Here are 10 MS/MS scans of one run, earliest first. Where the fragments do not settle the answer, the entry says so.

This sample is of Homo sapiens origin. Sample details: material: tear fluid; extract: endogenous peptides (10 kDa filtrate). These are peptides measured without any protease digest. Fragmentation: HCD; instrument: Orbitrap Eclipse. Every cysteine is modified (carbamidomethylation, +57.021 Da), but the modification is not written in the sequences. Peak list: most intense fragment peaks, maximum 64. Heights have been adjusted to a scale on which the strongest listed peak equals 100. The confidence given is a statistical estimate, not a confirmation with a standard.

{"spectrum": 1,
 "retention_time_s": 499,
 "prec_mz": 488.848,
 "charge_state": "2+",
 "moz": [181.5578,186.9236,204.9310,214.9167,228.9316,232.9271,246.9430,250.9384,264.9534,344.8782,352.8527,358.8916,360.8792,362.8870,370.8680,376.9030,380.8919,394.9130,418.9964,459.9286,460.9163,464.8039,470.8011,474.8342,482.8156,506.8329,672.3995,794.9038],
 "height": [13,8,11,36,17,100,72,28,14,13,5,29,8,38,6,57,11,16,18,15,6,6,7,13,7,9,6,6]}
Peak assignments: nothing assigned
Putative IDs: unidentified
Precursor neutral mass: 975.681 Da

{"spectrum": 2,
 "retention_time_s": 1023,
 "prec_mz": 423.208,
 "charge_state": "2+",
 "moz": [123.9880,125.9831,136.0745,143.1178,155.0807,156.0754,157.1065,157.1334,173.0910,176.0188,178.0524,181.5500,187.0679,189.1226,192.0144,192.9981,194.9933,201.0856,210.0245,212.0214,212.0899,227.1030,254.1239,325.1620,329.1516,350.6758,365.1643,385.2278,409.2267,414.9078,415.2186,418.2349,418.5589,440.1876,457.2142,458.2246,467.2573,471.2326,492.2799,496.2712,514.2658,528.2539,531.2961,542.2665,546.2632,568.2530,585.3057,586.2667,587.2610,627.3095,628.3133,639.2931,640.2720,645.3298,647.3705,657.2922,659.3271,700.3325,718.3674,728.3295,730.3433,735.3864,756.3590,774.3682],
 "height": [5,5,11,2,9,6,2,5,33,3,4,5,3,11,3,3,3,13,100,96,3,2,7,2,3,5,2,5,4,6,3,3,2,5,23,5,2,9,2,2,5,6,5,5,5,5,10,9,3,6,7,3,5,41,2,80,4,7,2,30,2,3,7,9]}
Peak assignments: 189.1226 y2 +AV; 645.3298 y6; 774.3682 y7 +E; 201.0856 b2 +AE; 471.2326 b4 +NR; 542.2665 b5 +A; 657.2922 b6 +D; 329.1516 b6++; 728.3295 b7 +A; 514.2658 y5-NH3; 627.3095 y6-H2O; 756.3590 y7-H2O; 640.2720 b6-NH3; 173.0910 a2; 700.3325 a7; 457.2142 NRAD internal
Putative IDs:
  AENRADAV, probability 0.99
Mods: none | Precursor neutral mass: 844.401 Da | Residues the ladder does not order: N3-R4

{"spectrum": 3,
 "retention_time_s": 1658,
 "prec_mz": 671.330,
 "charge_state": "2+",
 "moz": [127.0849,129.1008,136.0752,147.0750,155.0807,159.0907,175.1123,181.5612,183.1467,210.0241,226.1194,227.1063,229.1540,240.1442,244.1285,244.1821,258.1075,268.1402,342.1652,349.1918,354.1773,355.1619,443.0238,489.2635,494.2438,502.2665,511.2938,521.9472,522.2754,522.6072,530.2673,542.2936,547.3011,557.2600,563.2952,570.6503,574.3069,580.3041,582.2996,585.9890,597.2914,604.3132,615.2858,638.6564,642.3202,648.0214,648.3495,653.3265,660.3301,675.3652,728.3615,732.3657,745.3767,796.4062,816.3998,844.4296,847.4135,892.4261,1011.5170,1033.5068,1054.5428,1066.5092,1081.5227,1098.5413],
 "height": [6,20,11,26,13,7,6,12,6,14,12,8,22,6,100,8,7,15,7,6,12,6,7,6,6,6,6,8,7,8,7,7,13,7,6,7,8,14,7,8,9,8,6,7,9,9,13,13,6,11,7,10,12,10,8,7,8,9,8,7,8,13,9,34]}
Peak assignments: 147.0750 y1 +Q; 244.1285 y2 +P; 597.2914 y5 +PQQ; 155.0807 b2 +GP; 349.1918 b4 +PP; 574.3069 b7 +PAG; 745.3767 b9 +GN; 1098.5413 b12 +PQQ; 226.1194 y2-H2O; 227.1063 y2-NH3; 354.1773 y3-H2O; 355.1619 y3-NH3; 1081.5227 b12-NH3; 127.0849 a2
Putative IDs:
  GPPPPAGGNPQQPQ, probability 0.90
Mods: none | Precursor neutral mass: 1340.645 Da | Residues the ladder does not order: G1-P2, P5-G7, G8-N9, P10-Q12

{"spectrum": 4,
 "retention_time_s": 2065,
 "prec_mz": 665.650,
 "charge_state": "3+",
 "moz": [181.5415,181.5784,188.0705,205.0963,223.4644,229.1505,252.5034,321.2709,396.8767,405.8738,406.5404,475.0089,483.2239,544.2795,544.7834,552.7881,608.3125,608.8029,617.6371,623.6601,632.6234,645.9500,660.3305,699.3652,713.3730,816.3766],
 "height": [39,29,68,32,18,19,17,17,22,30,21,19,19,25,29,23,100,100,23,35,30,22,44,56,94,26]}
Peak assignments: nothing assigned
Putative IDs: no confident match
Precursor neutral mass: 1993.928 Da

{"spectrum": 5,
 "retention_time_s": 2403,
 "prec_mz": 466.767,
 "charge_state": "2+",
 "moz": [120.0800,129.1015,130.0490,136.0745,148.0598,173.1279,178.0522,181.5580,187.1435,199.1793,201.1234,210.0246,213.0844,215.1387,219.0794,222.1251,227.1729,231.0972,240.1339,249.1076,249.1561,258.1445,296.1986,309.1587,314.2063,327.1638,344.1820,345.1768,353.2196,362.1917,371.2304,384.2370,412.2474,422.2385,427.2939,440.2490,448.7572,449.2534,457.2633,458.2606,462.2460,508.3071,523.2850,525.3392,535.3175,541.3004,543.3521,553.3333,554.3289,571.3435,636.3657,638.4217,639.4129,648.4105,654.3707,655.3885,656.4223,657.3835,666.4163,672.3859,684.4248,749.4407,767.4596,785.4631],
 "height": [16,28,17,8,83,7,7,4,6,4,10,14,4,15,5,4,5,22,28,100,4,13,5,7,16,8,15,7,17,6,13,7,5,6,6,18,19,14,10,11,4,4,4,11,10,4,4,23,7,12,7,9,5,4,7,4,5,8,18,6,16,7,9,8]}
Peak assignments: 148.0598 y1 +E; 249.1076 y2 +T; 362.1917 y3 +L; 258.1445 b2 +EK; 345.1768 b3 +S; 458.2606 b4 +I; 571.3435 b5 +L; 684.4248 b6 +L; 130.0490 y1-H2O; 231.0972 y2-H2O; 344.1820 y3-H2O; 457.2633 y4-H2O; 657.3835 y6-H2O; 240.1339 b2-H2O; 327.1638 b3-H2O; 440.2490 b4-H2O; 553.3333 b5-H2O; 666.4163 b6-H2O; 767.4596 b7-H2O; 384.2370 b7-H2O++; 543.3521 a5; 173.1279 SI-CO internal; 187.1435 LT-CO internal; 199.1793 IL-CO internal; 201.1234 SI internal; 215.1387 LT internal; 227.1729 IL internal; 296.1986 SIL-H2O internal; 314.2063 SIL internal; 427.2939 SILL internal
Putative IDs:
  EKSILLTE, probability 0.98
Mods: none | Precursor neutral mass: 931.519 Da | Residues the ladder does not order: E1-K2

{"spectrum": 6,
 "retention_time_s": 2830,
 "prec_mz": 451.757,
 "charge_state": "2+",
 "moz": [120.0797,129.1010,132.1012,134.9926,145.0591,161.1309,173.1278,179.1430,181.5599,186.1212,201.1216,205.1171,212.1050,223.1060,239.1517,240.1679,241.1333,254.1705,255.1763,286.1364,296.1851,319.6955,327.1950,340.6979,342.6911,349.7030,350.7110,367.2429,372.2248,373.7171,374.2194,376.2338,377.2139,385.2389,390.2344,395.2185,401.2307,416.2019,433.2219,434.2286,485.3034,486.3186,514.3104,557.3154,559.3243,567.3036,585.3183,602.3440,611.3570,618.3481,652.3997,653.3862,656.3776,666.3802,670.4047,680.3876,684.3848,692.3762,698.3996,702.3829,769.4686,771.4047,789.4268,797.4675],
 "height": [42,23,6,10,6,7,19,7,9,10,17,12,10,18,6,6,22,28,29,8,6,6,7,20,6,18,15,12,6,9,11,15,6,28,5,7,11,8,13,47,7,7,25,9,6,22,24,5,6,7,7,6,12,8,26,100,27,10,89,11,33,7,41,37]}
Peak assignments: 205.1171 y2 +VS; 692.3762 y6; 789.4268 y7 +P; 395.2185 y7++; 367.2429 b3 +LPR; 514.3104 b4 +F; 611.3570 b5 +P; 698.3996 b6 +S; 349.7030 b6++; 797.4675 b7 +V; 771.4047 y7-H2O; 680.3876 b6-H2O; 340.6979 b6-H2O++; 390.2344 b7-H2O++; 486.3186 a4; 670.4047 a6; 769.4686 a7; 401.2307 PRF internal; 585.3183 PRFPS internal; 684.3848 PRFPSV internal; 120.0797 immonium F
Putative IDs:
  LPRFPSVS, probability 0.95
Mods: none | Precursor neutral mass: 901.499 Da | Residues the ladder does not order: none

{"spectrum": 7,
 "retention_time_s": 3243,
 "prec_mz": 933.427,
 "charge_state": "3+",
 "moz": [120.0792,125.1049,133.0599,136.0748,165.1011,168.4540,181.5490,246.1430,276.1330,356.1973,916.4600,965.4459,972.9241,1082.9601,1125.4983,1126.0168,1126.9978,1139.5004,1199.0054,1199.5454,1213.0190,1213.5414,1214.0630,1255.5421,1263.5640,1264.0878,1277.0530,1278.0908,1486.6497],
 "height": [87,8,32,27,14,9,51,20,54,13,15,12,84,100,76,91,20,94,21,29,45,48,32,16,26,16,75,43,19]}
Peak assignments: nothing assigned
Putative IDs: no confident match
Precursor neutral mass: 2797.259 Da

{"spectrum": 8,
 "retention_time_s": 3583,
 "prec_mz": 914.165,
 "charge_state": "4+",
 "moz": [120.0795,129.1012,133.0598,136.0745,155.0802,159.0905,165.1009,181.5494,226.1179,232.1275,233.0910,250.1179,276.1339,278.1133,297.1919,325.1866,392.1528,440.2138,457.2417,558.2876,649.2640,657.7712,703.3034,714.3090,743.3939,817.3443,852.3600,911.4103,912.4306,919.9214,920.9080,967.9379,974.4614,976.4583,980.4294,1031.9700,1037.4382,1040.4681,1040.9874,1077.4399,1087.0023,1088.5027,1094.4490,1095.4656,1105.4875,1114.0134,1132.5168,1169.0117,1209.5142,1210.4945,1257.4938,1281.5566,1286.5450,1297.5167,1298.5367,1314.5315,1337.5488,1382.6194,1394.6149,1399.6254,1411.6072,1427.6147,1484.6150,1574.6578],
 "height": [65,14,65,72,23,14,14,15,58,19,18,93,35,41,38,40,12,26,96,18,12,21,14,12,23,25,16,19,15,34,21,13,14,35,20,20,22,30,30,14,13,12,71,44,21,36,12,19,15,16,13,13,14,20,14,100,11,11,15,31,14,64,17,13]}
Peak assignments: nothing assigned
Putative IDs: unknown
Precursor neutral mass: 3652.631 Da

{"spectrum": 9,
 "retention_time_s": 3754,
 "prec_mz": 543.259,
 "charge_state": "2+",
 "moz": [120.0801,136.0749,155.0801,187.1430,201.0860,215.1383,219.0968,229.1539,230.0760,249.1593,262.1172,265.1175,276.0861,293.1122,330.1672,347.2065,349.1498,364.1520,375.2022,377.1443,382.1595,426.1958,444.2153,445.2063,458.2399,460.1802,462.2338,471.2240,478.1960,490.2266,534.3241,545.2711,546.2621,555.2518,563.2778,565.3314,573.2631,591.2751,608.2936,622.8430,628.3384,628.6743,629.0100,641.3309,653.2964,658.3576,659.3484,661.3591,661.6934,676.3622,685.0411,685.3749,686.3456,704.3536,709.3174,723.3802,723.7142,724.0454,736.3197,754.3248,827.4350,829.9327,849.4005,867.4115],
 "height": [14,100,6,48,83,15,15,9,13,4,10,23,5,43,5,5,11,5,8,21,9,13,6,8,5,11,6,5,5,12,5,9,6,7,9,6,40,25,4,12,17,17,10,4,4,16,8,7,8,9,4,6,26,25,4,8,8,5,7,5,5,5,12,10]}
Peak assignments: 219.0968 y2 +EA; 382.1595 y3 +Y; 215.1383 b2 +TL; 330.1672 b3 +D; 444.2153 b5 +GG; 591.2751 b6 +F; 704.3536 b7 +I; 867.4115 b8 +Y; 201.0860 y2-H2O; 364.1520 y3-H2O; 426.1958 b5-H2O; 573.2631 b6-H2O; 686.3456 b7-H2O; 849.4005 b8-H2O; 187.1430 a2; 563.2778 a6; 676.3622 a7; 230.0760 DGG internal; 262.1172 GGF internal; 265.1175 YE-CO internal; 293.1122 YE internal; 375.2022 GGFI internal; 377.1443 DGGF internal; 120.0801 immonium F; 136.0749 immonium Y
Putative IDs:
  TLDGGFIYEA, probability 0.95
Mods: none | Precursor neutral mass: 1084.503 Da | Residues the ladder does not order: T1-L2, E9-A10

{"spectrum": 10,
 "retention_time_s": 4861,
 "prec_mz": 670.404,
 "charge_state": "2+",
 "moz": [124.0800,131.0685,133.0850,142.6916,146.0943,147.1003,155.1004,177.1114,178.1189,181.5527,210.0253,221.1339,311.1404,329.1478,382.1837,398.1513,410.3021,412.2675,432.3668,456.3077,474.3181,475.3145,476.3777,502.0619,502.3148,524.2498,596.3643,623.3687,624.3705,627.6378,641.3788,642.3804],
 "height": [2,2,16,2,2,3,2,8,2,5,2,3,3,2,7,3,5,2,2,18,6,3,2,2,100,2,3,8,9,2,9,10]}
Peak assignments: nothing assigned
Putative IDs: not identified
Precursor neutral mass: 1338.793 Da